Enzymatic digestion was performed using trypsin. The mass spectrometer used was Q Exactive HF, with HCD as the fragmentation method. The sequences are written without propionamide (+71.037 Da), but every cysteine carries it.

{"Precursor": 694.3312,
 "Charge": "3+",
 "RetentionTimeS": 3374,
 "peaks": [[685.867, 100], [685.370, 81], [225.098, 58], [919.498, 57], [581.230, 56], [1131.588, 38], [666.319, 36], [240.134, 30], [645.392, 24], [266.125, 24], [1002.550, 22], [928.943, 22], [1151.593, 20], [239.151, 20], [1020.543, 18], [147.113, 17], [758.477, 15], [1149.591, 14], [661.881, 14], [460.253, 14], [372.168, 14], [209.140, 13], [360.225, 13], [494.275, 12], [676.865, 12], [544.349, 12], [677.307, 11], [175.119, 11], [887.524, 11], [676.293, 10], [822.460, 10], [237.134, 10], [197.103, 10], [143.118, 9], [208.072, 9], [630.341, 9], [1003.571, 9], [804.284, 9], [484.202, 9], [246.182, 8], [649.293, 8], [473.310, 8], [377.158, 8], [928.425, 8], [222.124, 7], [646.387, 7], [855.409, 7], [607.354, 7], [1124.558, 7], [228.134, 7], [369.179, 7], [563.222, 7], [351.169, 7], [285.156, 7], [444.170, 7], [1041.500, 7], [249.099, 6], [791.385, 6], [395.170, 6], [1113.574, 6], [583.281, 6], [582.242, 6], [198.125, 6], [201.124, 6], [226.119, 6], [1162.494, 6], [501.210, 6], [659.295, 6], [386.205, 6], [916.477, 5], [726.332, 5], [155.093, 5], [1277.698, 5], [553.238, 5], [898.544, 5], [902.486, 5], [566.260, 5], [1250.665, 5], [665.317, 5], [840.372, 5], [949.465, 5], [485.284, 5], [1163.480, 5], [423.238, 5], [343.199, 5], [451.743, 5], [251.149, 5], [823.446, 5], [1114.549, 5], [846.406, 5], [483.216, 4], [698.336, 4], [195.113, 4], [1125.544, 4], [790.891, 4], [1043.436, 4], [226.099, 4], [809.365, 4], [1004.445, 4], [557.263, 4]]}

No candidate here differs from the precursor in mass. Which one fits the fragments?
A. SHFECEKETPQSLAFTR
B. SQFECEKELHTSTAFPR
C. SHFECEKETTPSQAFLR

Final answer: A, SHFECEKETPQSLAFTR.

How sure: 99%
Matched peaks: y1+ at 175.119 | y3+ at 423.238 | y4+ at 494.275 | y5+ at 607.354 | y7+ at 822.460 | y8+ at 919.498 | y8++ at 460.253 | y9+ at 1020.543 | y10+ at 1149.591 | y11+ at 1277.698 | y13++ at 790.891 | y14++ at 855.409 | y15++ at 928.943 | y16+++ at 665.317 | b2+ at 225.098 | b3+ at 372.168 | b4+ at 501.210 | b6+ at 804.284 | b9+ at 1162.494 | y8-NH3+ at 902.486 | y8-NH3++ at 451.743 | y9-H2O+ at 1002.550 | y10-H2O+ at 1131.588 | y11-H2O++ at 630.341 | y14-H2O++ at 846.406 | b8-H2O+ at 1043.436 | a2+ at 197.103 | b2+ 13C at 226.099